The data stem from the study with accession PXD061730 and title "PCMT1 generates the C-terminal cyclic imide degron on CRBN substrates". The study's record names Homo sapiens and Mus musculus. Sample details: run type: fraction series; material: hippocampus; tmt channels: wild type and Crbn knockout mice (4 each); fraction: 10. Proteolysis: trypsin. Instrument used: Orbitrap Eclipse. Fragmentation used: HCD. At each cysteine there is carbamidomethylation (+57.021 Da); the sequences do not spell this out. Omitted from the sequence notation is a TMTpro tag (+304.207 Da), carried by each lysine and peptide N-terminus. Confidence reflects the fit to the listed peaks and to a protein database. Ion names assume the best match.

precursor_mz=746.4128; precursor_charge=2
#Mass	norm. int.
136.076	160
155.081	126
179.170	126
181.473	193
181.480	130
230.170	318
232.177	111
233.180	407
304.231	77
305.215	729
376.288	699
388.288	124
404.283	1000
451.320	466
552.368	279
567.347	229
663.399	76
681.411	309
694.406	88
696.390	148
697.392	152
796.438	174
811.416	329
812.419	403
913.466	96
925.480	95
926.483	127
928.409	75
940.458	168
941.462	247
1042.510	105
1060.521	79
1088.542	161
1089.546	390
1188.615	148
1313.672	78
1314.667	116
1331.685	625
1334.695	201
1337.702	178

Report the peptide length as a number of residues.
It has 7 residues.

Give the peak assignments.
136.076: imm Y
305.215: tag ion
376.288: a1
404.283: b1
451.320: y1
552.368: y2
567.347: b2
663.399: y3-H2O
681.411: y3
696.390: b3
796.438: y4
811.416: b4
925.480: y5
940.458: b5
1088.542: y6

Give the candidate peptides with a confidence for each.
  VYEDETK - very high, 99%

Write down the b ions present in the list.
b1, b2, b3, b4 and b5.

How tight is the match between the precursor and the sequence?
From the calculated m/z, 746.4130, an error of -0.2 ppm follows.